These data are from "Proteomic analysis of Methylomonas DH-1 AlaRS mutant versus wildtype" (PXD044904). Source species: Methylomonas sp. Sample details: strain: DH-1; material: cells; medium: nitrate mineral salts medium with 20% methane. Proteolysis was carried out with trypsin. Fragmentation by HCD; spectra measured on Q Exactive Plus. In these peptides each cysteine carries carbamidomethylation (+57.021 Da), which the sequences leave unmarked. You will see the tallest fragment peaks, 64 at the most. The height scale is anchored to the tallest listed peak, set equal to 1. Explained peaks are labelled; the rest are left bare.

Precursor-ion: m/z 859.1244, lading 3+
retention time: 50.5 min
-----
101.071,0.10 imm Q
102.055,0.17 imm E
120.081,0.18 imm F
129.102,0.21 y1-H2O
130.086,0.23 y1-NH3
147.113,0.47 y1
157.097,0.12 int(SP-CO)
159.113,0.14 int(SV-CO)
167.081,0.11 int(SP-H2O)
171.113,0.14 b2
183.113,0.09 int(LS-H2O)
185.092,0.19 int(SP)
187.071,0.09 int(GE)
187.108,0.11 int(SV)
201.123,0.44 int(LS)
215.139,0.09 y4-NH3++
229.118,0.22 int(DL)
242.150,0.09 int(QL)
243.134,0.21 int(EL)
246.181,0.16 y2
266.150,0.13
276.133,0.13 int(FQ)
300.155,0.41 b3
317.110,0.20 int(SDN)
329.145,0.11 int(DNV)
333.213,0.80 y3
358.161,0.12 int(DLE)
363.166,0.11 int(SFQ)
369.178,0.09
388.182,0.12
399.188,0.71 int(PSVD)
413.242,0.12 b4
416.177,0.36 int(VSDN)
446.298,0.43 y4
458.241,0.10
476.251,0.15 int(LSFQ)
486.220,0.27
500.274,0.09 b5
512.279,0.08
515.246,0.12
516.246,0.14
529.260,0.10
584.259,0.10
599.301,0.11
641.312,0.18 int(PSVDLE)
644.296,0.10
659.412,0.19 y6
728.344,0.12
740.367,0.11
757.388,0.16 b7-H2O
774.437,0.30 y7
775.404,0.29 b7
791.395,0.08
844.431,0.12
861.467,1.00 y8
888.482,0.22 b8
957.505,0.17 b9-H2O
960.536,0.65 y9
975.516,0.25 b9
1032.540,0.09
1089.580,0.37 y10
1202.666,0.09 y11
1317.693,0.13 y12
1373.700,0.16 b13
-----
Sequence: LGELSFQLSPSVDLEVSDNVISVK [99%]
Mods: none
Calculated monoisotopic mass: 2574.3429 Da
Precursor mass error: +3.3 ppm
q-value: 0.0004
Observed mass: 2574.351 Da
Residues the ladder does not order: L1-G2, F6-Q7, P10-V12, N19-V20